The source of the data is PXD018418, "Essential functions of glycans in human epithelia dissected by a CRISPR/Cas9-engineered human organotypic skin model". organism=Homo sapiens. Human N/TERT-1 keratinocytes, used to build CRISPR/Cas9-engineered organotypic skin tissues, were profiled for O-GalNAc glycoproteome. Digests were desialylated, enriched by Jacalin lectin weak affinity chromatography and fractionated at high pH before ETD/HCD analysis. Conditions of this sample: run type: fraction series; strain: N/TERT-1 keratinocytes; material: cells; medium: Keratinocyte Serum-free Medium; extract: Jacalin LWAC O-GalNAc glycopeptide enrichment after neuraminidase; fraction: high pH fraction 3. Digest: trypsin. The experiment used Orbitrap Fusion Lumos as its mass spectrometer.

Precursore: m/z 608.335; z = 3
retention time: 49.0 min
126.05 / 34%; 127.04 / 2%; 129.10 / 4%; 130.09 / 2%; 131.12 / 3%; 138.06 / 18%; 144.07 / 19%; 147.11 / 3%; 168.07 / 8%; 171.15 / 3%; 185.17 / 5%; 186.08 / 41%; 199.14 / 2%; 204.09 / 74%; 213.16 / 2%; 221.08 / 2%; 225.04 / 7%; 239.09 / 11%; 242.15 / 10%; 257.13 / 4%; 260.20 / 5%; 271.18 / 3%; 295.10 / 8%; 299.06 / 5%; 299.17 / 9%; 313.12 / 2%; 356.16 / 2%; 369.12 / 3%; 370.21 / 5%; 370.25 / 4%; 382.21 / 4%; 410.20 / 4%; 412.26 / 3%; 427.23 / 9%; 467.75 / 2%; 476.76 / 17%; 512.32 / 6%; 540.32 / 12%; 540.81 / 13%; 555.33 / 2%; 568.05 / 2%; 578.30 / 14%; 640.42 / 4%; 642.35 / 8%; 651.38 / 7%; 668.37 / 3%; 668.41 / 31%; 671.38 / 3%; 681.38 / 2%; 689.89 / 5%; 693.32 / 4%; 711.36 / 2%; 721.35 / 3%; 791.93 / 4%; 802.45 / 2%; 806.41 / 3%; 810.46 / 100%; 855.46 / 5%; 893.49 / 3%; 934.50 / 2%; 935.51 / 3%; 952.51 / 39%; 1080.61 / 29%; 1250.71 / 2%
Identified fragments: 147.11 (y1 +K) | 260.20 (y2 +L) | 671.38 (y7) | 855.46 (y9 +PS) | 952.51 (y10 +P) | 476.76 (y10^2) | 370.25 (b3 +KLQ) | 555.33 (b5 +QG) | 668.41 (b6 +I) | 129.10 (y1-H2O) | 130.09 (y1-NH3) | 934.50 (y10-H2O) | 467.75 (y10-H2O^2) | 651.38 (b6-NH3) | 640.42 (a6) | 138.06 (oxonium HexNAc fragment) | 144.07 (oxonium HexNAc fragment) | 168.07 (oxonium HexNAc-2H2O) | 186.08 (oxonium HexNAc-H2O) | 204.09 (oxonium HexNAc) | 810.46 (Y0^2) | 242.15 (internal-LQ) | 257.13 (internal-QQ) | 299.17 (internal-QGI) | 370.21 (internal-LQQ) | 410.20 (internal-PSGPA) | 427.23 (internal-LQQG)
Top hit: KLQQGIPPS(+203.08)GPAGELK, good, 90%
Modified residues: O-linked sugar of composition HexNAc1 on S9; Formula: C80H135N21O27; Calculated monoisotopic mass: 1821.9836 Da; Bond coverage: 7 of 15; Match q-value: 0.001; Protein: Nucleobindin-2 (NUCB2, P80303); Residues: 400-415; Species: Homo sapiens; Neutral mass: 1821.983 Da; Order taken from the database: K1-Q3, Q4-G5, P8-S9, G10-E14